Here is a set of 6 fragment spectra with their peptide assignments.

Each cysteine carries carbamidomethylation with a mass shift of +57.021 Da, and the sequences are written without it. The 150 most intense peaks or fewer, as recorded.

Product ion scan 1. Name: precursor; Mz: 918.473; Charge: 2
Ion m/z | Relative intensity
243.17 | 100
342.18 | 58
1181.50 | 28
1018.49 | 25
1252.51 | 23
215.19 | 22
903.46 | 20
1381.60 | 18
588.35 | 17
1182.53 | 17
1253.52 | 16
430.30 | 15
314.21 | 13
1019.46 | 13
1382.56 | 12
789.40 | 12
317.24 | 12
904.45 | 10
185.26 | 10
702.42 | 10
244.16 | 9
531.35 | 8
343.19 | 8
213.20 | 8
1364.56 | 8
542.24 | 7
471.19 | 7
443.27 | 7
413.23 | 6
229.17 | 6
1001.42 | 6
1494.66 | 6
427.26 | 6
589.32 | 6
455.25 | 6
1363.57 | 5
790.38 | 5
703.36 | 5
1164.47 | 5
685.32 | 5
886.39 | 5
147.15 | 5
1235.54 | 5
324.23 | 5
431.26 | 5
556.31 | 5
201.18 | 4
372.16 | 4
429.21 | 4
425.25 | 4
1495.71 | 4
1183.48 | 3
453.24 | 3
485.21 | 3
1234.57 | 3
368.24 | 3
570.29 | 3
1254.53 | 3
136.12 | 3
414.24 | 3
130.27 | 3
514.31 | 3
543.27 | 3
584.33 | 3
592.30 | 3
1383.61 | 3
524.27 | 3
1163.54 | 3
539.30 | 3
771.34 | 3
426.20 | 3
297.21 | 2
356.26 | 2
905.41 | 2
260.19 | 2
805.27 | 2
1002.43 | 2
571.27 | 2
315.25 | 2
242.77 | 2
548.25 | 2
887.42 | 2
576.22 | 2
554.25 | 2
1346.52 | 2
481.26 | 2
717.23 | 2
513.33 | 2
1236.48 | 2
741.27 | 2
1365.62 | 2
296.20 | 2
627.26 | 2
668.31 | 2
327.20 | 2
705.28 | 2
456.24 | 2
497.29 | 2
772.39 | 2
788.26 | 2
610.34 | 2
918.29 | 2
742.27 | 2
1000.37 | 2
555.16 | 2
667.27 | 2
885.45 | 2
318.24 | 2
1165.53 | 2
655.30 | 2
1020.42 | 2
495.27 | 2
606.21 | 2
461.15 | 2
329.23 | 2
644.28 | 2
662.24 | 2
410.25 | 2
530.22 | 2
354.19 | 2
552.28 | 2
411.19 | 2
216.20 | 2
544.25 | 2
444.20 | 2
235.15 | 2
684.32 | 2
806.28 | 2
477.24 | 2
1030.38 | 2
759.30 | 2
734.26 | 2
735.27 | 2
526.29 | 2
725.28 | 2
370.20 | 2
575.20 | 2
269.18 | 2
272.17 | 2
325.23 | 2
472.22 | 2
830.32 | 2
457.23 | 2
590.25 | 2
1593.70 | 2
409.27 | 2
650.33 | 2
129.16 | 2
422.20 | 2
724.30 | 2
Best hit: IEVIEAYDNSNGTLGIK (confidence 99%)
Matched intensity: 70%
Observed mass: 1834.931 Da
Peak labels: b2 (243.17) | b3 (342.18) | y11 (1181.50) | y10 (1018.49) | y12 (1252.51) | a2 (215.19) | y9 (903.46) | y13 (1381.60) | y6 (588.35) | y11 M+1 (1182.53) | y12 M+1 (1253.52) | y4 (430.30) | a3 (314.21) | y10 M+1 (1019.46) | y13 M+1 (1382.56) | y8 (789.40) | y3 (317.24) | y9 M+1 (904.45) | y7 (702.42) | y5 (531.35) | y13-17 (1364.56) | y4-17 (413.23) | y10-17 (1001.42) | y14 (1494.66) | a4 (427.26) | y6 M+1 (589.32) | b4 (455.25) | y13-18 (1363.57) | y7 M+1 (703.36) | y11-17 (1164.47) | y7-17 (685.32) | y9-17 (886.39) | y1 (147.15) | y12-17 (1235.54) | b3-18 (324.23) | y4 M+1 (431.26) | a5 (556.31) | y14 M+1 (1495.71) | y12-18 (1234.57) | y6-18 (570.29) | immonium Y (136.12) | y5-17 (514.31) | b5 (584.33) | y11-18 (1163.54) | y8-18 (771.34) | y2 (260.19) | y10-17 M+1 (1002.43) | y9-17 M+1 (887.42) | y5-18 (513.33) | y12-17 M+1 (1236.48) | y13-17 M+1 (1365.62) | b4 M+1 (456.24) | y11-17 M+1 (1165.53)

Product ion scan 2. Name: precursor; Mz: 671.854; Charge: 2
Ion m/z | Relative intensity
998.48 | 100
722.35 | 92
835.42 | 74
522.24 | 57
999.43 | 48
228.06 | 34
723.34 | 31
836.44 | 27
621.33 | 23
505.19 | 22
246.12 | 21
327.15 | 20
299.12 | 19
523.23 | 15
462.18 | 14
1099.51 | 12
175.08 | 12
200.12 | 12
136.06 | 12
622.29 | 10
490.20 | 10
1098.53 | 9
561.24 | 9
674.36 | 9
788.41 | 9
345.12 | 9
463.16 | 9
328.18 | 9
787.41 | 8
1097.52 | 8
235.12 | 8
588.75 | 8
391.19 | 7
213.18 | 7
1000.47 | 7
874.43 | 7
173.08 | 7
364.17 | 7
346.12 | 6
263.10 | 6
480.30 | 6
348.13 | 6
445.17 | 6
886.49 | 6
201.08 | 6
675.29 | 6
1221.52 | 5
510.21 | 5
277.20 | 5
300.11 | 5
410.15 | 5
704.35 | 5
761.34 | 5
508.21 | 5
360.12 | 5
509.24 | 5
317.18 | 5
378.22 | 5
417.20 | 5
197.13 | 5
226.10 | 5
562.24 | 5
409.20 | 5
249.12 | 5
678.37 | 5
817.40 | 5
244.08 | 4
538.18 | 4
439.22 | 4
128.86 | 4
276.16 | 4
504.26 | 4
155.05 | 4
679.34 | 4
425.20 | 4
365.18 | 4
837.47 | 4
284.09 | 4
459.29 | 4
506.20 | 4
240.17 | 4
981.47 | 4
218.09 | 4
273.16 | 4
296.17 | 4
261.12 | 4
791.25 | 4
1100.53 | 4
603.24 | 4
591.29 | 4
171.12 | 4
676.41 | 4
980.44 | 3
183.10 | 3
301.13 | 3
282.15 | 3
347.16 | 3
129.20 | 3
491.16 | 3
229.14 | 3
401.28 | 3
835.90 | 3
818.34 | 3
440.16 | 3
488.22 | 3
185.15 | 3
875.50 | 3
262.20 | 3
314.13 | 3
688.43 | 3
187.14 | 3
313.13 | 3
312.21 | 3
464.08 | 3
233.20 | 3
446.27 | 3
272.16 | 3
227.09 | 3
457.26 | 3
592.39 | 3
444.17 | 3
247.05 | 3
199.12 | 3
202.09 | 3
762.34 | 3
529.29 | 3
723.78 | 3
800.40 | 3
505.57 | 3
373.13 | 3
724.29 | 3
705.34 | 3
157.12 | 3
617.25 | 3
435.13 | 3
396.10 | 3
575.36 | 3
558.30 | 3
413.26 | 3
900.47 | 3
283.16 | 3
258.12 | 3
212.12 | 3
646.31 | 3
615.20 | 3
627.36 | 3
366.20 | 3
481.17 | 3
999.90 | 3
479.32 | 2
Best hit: SGTVYITVPYSR (confidence 99%)
Matched intensity: 52%
Observed mass: 1341.693 Da
Peak labels: y8 (998.48) | y6 (722.35) | y7 (835.42) | y4 (522.24) | y8 M+1 (999.43) | b3-18 (228.06) | y6 M+1 (723.34) | y5 or b6 (621.33) | y4-17 (505.19) | b3 (246.12) | b4-18 (327.15) | y4 M+1 (523.23) | y1 (175.08) | immonium Y (136.06) | b5-18 (490.20) | b4 (345.12) | y9 (1097.52) | b5 (508.21) | a4 (317.18) | y7-18 (817.40) | y2-18 (244.08) | y4-18 (504.26) | y3 (425.20) | y8-17 (981.47) | a3 (218.09) | b5-18 M+1 (491.16) | y1-18 (157.12) | b9-18 (900.47)

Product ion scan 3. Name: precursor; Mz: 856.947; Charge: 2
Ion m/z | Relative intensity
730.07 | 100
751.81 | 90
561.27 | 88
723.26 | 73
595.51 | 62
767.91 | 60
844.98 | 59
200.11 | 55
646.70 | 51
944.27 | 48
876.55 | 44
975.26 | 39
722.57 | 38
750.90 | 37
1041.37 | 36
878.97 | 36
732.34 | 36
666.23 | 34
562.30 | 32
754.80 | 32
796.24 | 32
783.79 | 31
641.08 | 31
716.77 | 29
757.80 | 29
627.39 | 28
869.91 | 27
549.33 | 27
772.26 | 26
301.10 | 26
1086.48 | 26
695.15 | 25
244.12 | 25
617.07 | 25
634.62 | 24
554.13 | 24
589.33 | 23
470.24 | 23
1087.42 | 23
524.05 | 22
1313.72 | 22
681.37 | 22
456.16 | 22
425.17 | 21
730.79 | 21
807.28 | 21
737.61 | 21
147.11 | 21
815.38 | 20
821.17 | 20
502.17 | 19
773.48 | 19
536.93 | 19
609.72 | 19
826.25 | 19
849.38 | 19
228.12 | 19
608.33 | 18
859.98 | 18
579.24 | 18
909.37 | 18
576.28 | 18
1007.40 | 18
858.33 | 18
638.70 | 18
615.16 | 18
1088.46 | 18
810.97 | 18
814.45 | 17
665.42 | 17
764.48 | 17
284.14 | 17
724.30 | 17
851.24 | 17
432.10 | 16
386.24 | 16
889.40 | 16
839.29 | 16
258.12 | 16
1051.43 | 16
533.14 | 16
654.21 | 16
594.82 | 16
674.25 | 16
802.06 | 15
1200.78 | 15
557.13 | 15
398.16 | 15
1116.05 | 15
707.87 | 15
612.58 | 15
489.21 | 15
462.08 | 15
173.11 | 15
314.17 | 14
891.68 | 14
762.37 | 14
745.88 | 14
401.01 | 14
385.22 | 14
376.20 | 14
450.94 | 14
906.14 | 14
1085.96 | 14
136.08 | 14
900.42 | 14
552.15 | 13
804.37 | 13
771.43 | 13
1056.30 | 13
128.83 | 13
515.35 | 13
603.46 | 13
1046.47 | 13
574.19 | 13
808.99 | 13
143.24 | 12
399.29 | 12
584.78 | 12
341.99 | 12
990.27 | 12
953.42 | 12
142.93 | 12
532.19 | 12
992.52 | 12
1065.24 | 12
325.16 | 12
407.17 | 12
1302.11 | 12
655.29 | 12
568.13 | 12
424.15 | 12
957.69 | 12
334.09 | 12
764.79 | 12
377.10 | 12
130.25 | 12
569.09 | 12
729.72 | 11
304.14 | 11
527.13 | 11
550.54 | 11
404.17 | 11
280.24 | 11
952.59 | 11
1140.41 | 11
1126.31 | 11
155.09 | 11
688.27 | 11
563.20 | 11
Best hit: NINGEVSVEPIPGPYK (confidence 90%)
Matched intensity: 12%
Observed mass: 1711.879 Da
Peak labels: y5 (561.27) | a2 (200.11) | y5 M+1 (562.30) | b6 (627.39) | y10 (1086.48) | y1 (147.11) | b2 (228.12) | y6 (674.25) | a3 (314.17) | immonium Y (136.08) | y8 (900.42) | y7 (771.43) | b3 (341.99) | b3-17 (325.16) | y3 (407.17)

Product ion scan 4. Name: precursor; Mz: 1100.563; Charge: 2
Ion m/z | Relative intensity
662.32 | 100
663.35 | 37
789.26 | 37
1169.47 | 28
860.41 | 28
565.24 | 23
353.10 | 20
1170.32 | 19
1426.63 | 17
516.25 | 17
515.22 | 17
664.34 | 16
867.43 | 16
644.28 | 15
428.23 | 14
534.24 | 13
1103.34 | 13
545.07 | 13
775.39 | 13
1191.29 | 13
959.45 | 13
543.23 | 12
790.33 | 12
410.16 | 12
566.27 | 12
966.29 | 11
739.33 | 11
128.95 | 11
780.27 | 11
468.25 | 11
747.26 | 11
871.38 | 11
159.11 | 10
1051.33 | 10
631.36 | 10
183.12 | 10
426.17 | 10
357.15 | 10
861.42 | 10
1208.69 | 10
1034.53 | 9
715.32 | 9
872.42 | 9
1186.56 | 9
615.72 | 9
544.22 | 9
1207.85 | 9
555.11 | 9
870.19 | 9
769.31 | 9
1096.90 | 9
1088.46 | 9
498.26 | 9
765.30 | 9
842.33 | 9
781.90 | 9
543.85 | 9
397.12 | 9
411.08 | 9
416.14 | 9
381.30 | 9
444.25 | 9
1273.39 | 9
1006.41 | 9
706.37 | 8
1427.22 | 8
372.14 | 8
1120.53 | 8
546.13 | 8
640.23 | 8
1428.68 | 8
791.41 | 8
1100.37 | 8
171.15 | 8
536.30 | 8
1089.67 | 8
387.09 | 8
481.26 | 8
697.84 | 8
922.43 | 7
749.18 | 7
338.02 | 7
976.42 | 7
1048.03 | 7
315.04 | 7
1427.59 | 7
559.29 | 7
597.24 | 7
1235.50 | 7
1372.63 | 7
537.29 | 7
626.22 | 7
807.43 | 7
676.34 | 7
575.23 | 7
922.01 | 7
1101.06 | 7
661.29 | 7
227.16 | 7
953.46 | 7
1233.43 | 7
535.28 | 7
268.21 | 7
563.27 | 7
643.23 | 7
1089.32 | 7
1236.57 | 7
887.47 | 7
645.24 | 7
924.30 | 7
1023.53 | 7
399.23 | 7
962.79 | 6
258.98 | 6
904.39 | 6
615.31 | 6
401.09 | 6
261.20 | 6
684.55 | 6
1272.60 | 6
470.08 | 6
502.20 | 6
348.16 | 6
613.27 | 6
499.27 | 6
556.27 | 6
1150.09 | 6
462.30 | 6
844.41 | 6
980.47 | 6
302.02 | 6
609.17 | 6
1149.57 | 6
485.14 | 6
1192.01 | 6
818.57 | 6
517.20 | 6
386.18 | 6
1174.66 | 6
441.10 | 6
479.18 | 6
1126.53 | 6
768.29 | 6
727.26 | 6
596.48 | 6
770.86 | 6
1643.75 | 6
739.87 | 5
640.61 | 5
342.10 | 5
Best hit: KAVTDSLGVYDFEIPPGTYK (confidence 99%)
Matched intensity: 21%
Observed mass: 2199.111 Da
Peak labels: y6 (662.32) | y6 M+1 (663.35) | y5 (565.24) | b5 (515.22) | y6-18 (644.28) | y7 (775.39) | y5 M+1 (566.27) | y4 (468.25) | b9 (871.38) | y9 (1051.33) | b2-17 (183.12) | b10 (1034.53) | b7 (715.32) | b5-17 (498.26) | a4 (372.14) | y12 (1428.68) | y8-17 (887.47) | y8 (904.39)

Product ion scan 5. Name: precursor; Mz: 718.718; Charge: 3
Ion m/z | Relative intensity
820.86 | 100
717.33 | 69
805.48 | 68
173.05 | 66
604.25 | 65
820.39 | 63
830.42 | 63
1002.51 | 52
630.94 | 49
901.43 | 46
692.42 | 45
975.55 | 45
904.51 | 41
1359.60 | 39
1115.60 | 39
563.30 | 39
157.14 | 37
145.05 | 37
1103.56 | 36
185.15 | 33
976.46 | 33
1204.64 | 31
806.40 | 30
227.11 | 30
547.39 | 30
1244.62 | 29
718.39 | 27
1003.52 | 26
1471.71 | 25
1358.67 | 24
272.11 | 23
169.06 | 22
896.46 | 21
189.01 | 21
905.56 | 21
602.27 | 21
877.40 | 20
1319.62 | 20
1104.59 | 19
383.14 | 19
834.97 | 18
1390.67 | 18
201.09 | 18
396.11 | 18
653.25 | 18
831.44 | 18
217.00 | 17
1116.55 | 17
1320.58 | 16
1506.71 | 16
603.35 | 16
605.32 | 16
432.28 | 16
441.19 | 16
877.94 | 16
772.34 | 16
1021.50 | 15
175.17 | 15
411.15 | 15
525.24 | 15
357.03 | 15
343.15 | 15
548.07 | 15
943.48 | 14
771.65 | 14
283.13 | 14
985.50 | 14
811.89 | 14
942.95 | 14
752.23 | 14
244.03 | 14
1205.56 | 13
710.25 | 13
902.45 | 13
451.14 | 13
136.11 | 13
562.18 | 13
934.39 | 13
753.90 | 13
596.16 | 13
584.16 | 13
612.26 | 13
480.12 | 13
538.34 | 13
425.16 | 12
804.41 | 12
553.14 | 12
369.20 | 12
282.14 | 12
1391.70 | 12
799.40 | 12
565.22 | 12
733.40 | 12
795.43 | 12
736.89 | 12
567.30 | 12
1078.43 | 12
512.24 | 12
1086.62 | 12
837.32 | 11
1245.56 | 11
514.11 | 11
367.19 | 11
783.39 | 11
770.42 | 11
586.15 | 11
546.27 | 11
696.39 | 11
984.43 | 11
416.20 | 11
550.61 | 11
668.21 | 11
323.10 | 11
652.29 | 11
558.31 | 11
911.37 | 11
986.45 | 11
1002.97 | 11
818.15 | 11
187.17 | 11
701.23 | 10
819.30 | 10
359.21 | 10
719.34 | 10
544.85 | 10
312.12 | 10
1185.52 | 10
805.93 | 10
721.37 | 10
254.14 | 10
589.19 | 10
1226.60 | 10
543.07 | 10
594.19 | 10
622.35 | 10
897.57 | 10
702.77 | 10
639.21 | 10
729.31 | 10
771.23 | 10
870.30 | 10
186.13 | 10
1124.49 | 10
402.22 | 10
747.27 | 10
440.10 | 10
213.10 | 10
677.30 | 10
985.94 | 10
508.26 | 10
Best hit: IASENPALNELTALIGDREK (confidence 99%)
Matched intensity: 27%
Observed mass: 2153.132 Da
Peak labels: y15^2 (820.86) | y5 (604.25) | y7 (830.42) | y9 (1002.51) | y8 (901.43) | y10 (1115.60) | a2 (157.14) | b2 (185.15) | y4 or y15^3 (547.39) | y11 (1244.62) | y13 (1471.71) | y12 (1358.67) | b3 (272.11) | y16^2 (877.40) | b4-18 (383.14) | y7 M+1 (831.44) | y10 M+1 (1116.55) | y5 M+1 (605.32) | y3 (432.28) | b10-18 or y19^2 (1021.50) | y18^2 or y9-17 (985.50) | y8 M+1 (902.45) | b6 (612.26) | b16^2 (804.41) | y11 M+1 (1245.56) | y10^2 (558.31) | b3-18 (254.14)

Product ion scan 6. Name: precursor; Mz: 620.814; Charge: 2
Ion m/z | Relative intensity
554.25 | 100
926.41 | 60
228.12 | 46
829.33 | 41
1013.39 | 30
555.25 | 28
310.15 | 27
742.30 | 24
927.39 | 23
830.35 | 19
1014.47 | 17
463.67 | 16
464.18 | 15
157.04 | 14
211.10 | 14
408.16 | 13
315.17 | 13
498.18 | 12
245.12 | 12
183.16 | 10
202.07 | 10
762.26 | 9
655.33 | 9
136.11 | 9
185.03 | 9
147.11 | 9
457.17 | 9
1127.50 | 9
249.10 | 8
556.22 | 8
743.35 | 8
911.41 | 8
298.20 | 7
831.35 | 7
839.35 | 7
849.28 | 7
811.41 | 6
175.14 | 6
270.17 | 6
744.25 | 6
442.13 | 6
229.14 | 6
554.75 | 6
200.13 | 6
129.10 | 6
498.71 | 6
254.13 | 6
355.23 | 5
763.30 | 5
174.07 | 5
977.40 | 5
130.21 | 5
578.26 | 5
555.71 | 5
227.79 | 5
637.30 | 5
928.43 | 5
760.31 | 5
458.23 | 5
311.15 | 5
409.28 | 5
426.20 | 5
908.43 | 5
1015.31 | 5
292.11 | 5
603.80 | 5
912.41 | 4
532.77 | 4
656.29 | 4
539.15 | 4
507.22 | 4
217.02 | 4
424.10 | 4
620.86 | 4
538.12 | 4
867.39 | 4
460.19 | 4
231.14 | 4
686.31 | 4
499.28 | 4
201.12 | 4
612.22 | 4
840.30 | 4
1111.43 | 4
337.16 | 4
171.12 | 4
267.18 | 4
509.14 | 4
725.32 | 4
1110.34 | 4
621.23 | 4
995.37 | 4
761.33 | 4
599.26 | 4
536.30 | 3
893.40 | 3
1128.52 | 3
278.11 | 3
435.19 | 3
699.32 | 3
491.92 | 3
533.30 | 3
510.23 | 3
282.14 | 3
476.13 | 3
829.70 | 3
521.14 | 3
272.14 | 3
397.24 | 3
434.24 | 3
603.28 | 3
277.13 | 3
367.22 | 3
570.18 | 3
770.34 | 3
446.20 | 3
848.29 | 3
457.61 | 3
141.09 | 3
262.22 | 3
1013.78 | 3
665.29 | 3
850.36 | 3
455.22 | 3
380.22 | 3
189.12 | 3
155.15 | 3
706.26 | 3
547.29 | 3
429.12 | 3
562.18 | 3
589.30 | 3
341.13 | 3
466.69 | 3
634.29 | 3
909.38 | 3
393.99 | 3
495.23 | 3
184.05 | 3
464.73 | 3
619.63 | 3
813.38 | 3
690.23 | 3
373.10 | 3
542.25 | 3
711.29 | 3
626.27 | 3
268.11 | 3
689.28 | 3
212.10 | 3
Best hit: INSPSSTPFYK (confidence 99%)
Matched intensity: 45%
Observed mass: 1239.613 Da
Peak labels: y4 (554.25) | y8 (926.41) | b2 (228.12) | y7 (829.33) | y9 (1013.39) | y2 (310.15) | y6 (742.30) | y8 M+1 (927.39) | y8^2 (463.67) | b2-17 (211.10) | b3 (315.17) | y9-18^2 (498.18) | y5 (655.33) | immonium Y (136.11) | y1 (147.11) | y3 (457.17) | y10 (1127.50) | y6 M+1 (743.35) | a2 (200.13) | y1-18 (129.10) | y5-18 (637.30) | y8-18 (908.43) | y2-18 (292.11) | y5 M+1 (656.29) | y6-17 (725.32) | y10 M+1 (1128.52)

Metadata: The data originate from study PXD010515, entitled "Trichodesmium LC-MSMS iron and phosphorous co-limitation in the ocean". The sample originates from Trichodesmium erythraeum IMS101. Sample conditions: strain: IMS101. Protein digestion was performed with trypsin. Acquired on Orbitrap Fusion. Expect fragment mass errors of up to 0.5 m/z.